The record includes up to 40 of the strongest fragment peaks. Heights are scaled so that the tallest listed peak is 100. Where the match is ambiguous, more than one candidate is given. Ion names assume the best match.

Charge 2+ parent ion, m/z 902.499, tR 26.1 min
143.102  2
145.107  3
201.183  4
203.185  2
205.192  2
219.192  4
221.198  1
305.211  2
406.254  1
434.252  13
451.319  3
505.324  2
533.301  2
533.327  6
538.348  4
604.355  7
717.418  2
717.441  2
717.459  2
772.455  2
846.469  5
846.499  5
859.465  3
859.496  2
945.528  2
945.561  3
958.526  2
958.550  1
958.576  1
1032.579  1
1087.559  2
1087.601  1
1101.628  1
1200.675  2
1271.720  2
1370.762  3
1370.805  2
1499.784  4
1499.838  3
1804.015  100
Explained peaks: y1+ at 451.319; y2+ at 538.348; y4+ at 772.455; y5+ at 859.496; y6+ at 958.550; y7+ at 1087.601; y8+ at 1200.675; y9+ at 1271.720; y10+ at 1370.762; b1+ at 434.252; b2+ at 533.327; b3+ at 604.355; b4+ at 717.441; b5+ at 846.499; b6+ at 945.561; b7+ at 1032.579; b8-H2O+ at 1101.628; a1+ at 406.254; a2+ at 505.324; prec+ at 1804.015; tag ion at 305.211
Peptide candidates:
1. (itraq8)-EVALEVSSFSK(itraq8) (95%)
Mods: an iTRAQ 8-plex tag on the N-terminus and an iTRAQ 8-plex tag on K11; Elemental formula: C67[13C]14H134N18[15N]2O25; Monoisotopic mass: 1803.0239 Da; Matched intensity: 77%; Order taken from the database: S8-F9

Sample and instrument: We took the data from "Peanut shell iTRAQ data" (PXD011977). The material is from Arachis hypogaea. Sample conditions: run type: fraction series; material: shell; extract: high-pH reversed-phase peptide fraction; itraq channels: mixed treatment conditions. Digestion: trypsin. The instrument used was TripleTOF 5600.